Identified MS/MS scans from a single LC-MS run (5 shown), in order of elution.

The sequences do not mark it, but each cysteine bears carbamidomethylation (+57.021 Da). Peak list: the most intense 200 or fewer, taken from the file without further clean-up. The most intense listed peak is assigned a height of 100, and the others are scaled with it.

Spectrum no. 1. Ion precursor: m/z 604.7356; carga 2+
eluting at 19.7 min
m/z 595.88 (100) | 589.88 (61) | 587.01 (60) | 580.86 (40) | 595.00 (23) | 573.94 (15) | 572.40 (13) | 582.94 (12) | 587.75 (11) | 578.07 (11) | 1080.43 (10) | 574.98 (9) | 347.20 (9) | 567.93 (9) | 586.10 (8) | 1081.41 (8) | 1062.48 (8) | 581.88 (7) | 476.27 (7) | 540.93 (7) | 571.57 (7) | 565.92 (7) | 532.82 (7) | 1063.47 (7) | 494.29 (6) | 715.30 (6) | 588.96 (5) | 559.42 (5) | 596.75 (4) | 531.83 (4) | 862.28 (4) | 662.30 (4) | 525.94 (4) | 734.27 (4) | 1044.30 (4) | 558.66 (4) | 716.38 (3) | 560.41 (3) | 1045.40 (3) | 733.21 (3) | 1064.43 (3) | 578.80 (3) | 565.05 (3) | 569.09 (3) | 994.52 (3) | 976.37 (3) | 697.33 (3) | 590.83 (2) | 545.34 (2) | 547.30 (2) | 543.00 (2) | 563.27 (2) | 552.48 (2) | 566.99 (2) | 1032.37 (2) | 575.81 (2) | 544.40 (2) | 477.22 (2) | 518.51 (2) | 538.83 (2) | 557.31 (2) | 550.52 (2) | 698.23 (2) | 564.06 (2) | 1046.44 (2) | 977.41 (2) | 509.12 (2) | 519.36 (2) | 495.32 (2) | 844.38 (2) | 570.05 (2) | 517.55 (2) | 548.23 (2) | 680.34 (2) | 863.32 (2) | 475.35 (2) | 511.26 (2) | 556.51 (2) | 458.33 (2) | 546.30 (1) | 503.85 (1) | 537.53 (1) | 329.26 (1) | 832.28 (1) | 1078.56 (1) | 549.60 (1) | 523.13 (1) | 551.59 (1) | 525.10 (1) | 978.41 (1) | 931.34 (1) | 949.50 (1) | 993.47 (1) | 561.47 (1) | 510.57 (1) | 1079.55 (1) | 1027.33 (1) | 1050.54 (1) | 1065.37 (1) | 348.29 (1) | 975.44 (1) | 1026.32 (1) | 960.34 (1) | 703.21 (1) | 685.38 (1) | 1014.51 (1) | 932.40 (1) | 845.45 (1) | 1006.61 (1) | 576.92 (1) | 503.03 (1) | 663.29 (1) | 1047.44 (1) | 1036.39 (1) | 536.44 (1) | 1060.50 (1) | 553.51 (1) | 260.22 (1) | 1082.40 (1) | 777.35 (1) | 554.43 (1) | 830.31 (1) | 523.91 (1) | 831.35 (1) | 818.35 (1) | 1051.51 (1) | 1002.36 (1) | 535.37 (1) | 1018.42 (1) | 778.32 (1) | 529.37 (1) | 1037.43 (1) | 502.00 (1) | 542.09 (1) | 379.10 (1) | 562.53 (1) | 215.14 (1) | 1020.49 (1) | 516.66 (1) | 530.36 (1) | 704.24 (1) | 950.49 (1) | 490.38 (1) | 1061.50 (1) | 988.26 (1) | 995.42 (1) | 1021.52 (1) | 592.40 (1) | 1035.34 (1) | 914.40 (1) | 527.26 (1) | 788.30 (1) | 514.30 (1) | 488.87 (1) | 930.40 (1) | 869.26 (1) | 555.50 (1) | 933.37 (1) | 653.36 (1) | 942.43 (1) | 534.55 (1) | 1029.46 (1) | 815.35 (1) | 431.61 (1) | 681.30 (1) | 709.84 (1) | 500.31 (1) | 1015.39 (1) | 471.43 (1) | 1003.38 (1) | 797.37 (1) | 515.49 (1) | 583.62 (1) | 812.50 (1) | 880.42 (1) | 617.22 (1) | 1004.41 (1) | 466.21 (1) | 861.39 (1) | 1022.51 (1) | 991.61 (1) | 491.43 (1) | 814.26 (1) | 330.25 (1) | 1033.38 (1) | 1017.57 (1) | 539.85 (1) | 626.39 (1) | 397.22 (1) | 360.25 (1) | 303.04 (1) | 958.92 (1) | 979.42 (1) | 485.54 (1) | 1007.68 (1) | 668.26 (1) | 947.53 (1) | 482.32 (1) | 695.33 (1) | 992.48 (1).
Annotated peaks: 347.20 y_3 +SLK, 547.30 y_5 +AE, 1080.43 y_9, 494.29 b_4, 662.30 b_5 +D[+52.9115], 733.21 b_6 +A, 862.28 b_7 +E, 1062.48 b_9 +SL, 697.33 y_6-H2O, 976.37 y_8-NH3, 595.88 prec-H2O++, 495.32 b_4 iso1, 663.29 b_5 iso1, 863.32 b_7 iso1, 977.41 y_8-NH3 iso1, 1081.41 y_9 iso1
Assignment: KSYDDAESLK with an iron(III) ion in place of three protons (+52.911 Da) (unlocalised) (90%)

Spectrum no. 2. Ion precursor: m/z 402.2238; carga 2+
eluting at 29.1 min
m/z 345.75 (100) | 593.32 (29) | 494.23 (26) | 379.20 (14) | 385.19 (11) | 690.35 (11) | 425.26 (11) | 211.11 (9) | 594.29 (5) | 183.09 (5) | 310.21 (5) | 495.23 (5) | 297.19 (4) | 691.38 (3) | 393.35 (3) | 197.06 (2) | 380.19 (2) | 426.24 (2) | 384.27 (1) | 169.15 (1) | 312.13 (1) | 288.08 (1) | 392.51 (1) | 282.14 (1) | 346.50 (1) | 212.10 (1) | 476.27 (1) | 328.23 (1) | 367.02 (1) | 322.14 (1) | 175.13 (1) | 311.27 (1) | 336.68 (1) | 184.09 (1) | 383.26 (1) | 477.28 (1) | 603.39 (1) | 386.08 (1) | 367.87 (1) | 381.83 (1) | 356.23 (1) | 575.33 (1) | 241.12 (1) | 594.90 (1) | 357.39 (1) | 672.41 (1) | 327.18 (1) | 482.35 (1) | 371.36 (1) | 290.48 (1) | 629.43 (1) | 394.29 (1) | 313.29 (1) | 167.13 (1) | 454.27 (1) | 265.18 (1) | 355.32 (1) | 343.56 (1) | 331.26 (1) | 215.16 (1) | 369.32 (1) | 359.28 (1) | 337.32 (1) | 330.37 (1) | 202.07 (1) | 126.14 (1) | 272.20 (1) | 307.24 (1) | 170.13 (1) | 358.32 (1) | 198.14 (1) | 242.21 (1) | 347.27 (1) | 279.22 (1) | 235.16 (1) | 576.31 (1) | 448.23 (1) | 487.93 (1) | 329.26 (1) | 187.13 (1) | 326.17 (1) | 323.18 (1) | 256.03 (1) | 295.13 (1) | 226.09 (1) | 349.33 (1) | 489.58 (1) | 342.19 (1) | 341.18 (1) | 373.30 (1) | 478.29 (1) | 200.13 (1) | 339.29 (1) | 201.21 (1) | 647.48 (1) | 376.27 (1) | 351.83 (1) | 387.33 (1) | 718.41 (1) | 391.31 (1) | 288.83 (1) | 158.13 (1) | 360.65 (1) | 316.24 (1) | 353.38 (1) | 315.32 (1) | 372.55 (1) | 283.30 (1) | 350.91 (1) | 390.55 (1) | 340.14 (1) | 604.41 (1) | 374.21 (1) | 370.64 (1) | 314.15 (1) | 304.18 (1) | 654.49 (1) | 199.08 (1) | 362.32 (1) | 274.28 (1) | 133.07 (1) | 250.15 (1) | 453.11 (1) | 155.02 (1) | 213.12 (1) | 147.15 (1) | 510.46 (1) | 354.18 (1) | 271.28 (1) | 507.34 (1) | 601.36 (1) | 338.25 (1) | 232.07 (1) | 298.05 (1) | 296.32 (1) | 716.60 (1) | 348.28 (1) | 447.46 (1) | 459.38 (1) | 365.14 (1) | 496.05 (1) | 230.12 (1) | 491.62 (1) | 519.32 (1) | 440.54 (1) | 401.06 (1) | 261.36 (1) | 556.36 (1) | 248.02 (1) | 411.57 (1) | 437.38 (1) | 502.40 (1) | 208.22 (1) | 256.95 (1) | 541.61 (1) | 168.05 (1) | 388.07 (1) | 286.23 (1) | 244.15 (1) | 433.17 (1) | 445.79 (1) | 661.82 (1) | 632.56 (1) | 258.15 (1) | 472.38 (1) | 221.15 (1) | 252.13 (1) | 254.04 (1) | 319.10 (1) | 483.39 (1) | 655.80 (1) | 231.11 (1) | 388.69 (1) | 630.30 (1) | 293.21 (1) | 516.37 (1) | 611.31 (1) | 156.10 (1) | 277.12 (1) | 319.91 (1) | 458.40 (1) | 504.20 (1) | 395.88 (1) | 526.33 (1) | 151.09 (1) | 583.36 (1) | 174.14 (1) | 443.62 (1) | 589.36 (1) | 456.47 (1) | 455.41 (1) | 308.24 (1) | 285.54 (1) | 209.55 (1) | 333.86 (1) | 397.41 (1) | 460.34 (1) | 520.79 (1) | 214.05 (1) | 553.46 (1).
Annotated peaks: 379.20 y_3 +GFR, 494.23 y_4 +N[+0.9840], 593.32 y_5 +V, 297.19 y_5++, 690.35 y_6 +P, 345.75 y_6++, 211.11 b_2 +LP, 310.21 b_3 +V, 425.26 b_4 +N[+0.9840], 183.09 a_2, 393.35 prec-H2O++, 380.19 y_3 iso1, 426.24 b_4 iso1, 495.23 y_4 iso1, 594.29 y_5 iso1, 691.38 y_6 iso1
Assignment: LPVN[+0.9840]GFR (99%)
Formula: C37H58N10O10
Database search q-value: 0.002

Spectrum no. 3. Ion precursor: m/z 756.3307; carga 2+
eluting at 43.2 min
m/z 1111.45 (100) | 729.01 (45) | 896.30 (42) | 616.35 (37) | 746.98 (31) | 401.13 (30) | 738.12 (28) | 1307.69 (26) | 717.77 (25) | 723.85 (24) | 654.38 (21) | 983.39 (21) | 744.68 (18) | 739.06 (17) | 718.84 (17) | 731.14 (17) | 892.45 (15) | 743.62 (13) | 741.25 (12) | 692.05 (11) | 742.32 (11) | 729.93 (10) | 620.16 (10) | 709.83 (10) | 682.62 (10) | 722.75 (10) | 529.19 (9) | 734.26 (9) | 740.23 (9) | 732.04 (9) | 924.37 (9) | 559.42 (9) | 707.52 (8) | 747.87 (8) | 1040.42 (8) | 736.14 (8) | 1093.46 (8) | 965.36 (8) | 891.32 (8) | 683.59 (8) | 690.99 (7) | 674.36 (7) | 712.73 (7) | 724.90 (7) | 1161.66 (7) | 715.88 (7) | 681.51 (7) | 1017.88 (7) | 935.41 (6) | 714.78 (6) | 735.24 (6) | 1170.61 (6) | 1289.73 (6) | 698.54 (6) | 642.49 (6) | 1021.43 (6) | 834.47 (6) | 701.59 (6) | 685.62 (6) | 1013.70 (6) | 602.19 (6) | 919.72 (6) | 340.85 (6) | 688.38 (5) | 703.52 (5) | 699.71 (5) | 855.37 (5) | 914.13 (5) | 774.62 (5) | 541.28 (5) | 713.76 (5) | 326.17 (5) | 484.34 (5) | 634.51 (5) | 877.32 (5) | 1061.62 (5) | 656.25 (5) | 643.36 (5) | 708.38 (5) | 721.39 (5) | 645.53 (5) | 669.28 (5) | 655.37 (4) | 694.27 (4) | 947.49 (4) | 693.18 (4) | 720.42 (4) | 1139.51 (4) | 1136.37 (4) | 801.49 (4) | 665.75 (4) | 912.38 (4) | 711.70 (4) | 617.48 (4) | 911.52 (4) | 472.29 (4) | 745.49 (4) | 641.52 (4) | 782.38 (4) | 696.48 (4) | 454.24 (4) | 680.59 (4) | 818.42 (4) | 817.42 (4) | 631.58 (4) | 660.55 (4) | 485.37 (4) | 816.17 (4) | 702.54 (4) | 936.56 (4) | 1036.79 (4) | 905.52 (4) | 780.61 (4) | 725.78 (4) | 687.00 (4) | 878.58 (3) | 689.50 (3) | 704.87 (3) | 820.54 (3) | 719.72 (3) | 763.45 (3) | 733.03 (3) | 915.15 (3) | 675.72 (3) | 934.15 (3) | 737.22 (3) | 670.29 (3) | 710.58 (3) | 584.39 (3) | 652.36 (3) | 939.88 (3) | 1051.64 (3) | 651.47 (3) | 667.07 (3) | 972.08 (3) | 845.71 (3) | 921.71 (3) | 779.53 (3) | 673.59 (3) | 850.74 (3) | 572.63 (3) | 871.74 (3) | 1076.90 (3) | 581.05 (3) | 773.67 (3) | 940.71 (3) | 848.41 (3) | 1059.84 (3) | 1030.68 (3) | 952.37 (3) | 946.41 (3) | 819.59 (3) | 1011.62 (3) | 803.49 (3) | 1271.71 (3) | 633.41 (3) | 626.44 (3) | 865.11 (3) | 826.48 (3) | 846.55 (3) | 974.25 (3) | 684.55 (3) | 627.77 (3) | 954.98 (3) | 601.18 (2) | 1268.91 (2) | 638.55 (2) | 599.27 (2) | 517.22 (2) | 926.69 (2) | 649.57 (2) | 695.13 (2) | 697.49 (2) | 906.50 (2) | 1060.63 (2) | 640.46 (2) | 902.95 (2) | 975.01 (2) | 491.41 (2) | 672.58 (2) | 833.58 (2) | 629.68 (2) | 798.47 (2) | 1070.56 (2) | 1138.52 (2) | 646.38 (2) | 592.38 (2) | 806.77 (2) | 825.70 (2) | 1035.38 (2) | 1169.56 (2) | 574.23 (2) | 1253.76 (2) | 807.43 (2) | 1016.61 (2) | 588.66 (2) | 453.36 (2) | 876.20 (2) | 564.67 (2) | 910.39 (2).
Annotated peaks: 401.13 y_4, 472.29 y_5 +A, 529.19 y_6 +G, 616.35 y_7 +S, 892.45 y_9 +EF, 620.16 b_5, 896.30 b_7 +EF, 983.39 b_8 +S, 1040.42 b_9 +G, 1111.45 b_10 +A, 1307.69 b_12 +PV, 731.14 b_6-H2O, 746.98 prec-H2O++, 617.48 y_7 iso1, 732.04 b_6-H2O iso1
Assignment: VEFDEEFSGAPVEG (99%)
Formula: C67H94N14O26
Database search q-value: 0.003
Termini: one end was not made by the enzyme

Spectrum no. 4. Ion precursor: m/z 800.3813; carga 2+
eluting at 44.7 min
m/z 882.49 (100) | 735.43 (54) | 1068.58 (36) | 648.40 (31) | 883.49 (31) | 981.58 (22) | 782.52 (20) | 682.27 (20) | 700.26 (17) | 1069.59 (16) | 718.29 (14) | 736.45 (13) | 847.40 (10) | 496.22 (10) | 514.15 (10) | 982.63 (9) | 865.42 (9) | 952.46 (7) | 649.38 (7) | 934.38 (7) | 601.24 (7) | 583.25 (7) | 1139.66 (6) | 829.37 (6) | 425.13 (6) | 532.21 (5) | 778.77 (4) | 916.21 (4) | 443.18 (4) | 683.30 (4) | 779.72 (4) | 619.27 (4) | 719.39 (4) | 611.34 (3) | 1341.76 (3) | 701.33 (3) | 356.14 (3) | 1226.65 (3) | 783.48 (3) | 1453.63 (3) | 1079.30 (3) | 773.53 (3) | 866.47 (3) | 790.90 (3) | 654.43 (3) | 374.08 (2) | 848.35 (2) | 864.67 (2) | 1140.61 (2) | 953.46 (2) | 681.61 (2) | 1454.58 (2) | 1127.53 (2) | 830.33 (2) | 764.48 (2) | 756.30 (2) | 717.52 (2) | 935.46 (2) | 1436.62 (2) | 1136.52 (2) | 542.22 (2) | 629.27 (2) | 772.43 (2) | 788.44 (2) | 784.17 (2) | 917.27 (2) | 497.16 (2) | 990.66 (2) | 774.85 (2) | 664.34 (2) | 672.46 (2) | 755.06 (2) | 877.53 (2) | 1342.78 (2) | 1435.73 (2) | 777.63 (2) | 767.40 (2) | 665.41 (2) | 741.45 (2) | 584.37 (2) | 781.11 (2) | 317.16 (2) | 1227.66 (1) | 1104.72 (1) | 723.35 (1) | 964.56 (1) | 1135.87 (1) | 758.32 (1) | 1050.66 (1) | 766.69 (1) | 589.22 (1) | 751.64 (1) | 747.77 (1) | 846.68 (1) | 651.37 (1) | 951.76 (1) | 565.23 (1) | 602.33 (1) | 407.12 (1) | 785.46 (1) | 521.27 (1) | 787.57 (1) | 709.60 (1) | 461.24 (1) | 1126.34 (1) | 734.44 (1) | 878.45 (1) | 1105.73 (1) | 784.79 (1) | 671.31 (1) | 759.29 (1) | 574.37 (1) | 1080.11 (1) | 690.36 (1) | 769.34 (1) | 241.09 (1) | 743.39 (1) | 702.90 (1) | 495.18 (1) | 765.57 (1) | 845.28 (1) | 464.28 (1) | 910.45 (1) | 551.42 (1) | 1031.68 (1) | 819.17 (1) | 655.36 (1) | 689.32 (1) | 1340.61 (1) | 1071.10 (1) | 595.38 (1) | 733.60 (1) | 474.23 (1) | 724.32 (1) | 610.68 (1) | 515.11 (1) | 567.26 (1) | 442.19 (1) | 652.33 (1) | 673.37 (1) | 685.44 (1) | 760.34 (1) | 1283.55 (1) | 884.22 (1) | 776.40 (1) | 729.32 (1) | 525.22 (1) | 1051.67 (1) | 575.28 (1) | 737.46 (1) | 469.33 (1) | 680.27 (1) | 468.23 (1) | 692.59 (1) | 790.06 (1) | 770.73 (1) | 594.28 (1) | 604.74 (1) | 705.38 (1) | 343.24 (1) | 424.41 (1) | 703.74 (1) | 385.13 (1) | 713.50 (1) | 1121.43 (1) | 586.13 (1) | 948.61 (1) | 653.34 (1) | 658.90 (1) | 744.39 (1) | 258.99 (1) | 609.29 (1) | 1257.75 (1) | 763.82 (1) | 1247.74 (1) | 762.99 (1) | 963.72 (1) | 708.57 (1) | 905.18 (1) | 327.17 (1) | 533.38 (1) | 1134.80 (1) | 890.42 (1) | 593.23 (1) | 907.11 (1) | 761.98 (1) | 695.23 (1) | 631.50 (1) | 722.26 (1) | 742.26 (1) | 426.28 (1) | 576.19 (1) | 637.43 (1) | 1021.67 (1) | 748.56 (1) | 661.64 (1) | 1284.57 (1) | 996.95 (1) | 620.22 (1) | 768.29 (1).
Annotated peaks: 648.40 y_6, 735.43 y_7 +S, 882.49 y_8 +F, 981.58 y_9 +V, 1068.58 y_10 +S, 1139.66 y_11 +A, 1226.65 y_12 +S, 1341.76 y_13 +D, 374.08 b_3 +EED, 532.21 b_5 +SA, 619.27 b_6 +S, 718.29 b_7 +V, 865.42 b_8 +F, 952.46 b_9 +S, 1453.63 b_14, 356.14 b_3-H2O, 443.18 b_4-H2O, 514.15 b_5-H2O, 601.24 b_6-H2O, 700.26 b_7-H2O, 847.40 b_8-H2O, 934.38 b_9-H2O, 515.11 b_5-H2O iso1, 533.38 b_5 iso1, 602.33 b_6-H2O iso1, 620.22 b_6 iso1, 649.38 y_6 iso1, 719.39 b_7 iso1, 736.45 y_7 iso1, 848.35 b_8-H2O iso1, 866.47 b_8 iso1, 883.49 y_8 iso1, 935.46 b_9-H2O iso1, 953.46 b_9 iso1, 982.63 y_9 iso1, 1069.59 y_10 iso1, 1140.61 y_11 iso1, 1227.66 y_12 iso1, 1342.78 y_13 iso1, 1454.58 b_14 iso1
Assignment: EEDSASVFSPSFGLK (99%)
Formula: C71H106N16O26
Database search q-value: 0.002
Termini: one end was not made by the enzyme

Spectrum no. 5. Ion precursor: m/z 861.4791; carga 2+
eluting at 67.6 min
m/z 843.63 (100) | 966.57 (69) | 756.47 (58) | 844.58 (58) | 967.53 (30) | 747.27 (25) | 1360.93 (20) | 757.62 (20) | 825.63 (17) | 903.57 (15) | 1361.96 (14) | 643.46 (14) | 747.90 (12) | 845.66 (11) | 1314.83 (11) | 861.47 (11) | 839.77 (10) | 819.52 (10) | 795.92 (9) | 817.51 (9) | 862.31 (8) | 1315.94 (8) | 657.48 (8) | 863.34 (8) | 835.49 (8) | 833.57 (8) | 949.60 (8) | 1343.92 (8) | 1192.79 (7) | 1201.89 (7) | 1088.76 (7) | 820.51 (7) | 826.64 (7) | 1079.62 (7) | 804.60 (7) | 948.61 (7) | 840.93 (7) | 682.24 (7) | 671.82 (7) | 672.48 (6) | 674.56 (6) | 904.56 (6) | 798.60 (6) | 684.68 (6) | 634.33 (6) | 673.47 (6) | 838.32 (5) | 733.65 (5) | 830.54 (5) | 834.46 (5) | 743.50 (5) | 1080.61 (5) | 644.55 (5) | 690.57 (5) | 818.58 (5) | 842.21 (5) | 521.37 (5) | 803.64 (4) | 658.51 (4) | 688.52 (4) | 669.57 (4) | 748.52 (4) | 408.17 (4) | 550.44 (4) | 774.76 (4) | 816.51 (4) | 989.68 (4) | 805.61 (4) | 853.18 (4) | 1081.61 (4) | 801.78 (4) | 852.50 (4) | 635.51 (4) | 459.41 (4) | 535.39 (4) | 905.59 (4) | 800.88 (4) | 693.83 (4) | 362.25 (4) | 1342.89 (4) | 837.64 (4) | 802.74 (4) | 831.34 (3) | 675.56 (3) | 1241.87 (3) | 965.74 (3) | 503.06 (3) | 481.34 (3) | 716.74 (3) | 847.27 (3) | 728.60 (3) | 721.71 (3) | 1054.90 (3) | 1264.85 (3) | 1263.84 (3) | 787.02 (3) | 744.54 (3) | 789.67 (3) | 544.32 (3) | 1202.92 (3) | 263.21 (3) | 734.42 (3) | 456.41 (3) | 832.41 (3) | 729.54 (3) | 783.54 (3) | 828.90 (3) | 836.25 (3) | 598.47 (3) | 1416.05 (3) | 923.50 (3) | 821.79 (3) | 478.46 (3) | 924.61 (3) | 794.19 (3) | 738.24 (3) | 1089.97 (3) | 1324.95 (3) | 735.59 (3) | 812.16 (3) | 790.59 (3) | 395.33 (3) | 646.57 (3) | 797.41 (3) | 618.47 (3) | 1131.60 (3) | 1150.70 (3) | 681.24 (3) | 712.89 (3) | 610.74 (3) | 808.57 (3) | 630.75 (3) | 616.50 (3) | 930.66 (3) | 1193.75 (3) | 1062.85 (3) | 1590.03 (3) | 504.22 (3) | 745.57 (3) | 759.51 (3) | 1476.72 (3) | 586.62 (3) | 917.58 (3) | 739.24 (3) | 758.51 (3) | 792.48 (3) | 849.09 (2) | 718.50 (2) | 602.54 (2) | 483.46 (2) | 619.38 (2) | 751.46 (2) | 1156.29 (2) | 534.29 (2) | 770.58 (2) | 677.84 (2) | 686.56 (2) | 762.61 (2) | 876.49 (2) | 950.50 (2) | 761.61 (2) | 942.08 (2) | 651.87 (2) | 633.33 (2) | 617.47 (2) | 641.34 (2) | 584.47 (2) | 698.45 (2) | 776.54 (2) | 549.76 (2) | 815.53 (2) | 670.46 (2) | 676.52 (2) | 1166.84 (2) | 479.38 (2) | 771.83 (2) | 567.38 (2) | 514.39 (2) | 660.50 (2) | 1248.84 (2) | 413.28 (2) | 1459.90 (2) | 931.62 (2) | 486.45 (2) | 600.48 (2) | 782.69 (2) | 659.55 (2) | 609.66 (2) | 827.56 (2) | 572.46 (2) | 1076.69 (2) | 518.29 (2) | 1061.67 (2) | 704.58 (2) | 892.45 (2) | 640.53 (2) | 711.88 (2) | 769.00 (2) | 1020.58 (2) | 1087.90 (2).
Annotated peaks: 408.17 y_4, 521.37 y_5 +L, 634.33 y_6 +L, 819.52 y_8 +GQ, 966.57 y_9 +F, 1079.62 y_10 +I, 1192.79 y_11 +L, 1263.84 y_12 +A, 1360.93 y_13 +P, 1459.90 y_14 +V, 263.21 b_2 +VY, 362.25 b_3 +V, 459.41 b_4 +P, 643.46 b_6 +AL, 756.47 b_7 +I, 903.57 b_8 +F, 1088.76 b_10 +GQ, 1314.83 b_12 +LL, 1590.03 b_15 +TSS, 1061.67 y_10-H2O, 644.55 b_6 iso1, 757.62 b_7 iso1, 904.56 b_8 iso1, 967.53 y_9 iso1, 1080.61 y_10 iso1, 1193.75 y_11 iso1, 1315.94 b_12 iso1, 1361.96 y_13 iso1
Assignment: VYVPALIFGQLLTSSN (99%)
Formula: C81H128N18O23
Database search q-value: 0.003
Termini: one end was not made by the enzyme

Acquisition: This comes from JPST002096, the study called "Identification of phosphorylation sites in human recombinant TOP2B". Taxon: Homo sapiens. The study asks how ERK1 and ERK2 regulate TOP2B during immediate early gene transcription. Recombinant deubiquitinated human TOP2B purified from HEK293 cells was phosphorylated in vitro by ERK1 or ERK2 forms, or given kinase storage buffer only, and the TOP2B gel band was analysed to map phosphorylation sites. The sample: strain: HEK293 (protein source); material: recombinant deubiquitinated TOP2B protein, gel band; treatment: ERK2 kinase; method: nano C18 LC-MS/MS, LTQ-Orbitrap Velos Pro, CID top-10. Protein digestion was performed with trypsin. Fragment ions were generated by CID. Fragment masses are of low resolution, good to about 0.5 m/z.